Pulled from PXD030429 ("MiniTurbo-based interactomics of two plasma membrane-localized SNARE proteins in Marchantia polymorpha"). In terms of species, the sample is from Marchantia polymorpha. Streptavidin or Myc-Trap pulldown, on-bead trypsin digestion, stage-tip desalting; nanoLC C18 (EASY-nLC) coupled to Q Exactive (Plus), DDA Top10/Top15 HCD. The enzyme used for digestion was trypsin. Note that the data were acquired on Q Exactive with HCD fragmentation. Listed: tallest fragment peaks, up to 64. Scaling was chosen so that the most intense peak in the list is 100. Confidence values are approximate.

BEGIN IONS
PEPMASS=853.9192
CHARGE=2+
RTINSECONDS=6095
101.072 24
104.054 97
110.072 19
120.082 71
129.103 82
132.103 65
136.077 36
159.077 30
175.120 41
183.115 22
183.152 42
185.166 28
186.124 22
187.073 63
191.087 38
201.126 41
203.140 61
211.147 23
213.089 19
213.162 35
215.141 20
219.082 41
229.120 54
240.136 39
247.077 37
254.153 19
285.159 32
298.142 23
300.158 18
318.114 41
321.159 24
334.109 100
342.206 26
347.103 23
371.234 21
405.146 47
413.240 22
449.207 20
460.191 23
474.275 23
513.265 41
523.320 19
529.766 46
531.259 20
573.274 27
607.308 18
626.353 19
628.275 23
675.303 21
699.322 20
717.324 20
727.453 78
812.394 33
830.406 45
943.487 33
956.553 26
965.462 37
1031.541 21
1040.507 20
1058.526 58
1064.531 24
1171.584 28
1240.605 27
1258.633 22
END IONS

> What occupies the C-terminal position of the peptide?
The residue is leucine or isoleucine (L/I).

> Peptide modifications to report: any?
Yes, namely carbamidomethylation on C4.

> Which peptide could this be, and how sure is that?
EKLC[Carbamidomethyl]DAILDLSMDAL
Est. probability: 99%

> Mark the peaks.
334.109 internal SMD
104.054 immonium M
132.103 y1
203.140 y2
1058.526 b9
405.146 internal SMDA
529.766 b9²⁺
830.406 b7
318.114 internal MDA
240.136 b2-H2O
812.394 b7-H2O
943.487 b8
1171.584 b10
1240.605 b11-H2O
628.275 b5-H2O
347.103 internal C[Carbamidomethyl]DA
1258.633 b11
413.240 internal DAIL
371.234 b3
717.324 b6
531.259 b4
699.322 b6-H2O
449.207 y4
1040.507 b9-H2O
300.158 y3-H2O

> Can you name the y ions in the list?
y1, y2 and y4.

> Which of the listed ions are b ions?
b3, b4, b6, b7, b8, b9, b10 and b11.

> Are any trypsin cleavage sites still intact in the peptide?
1, located after K2.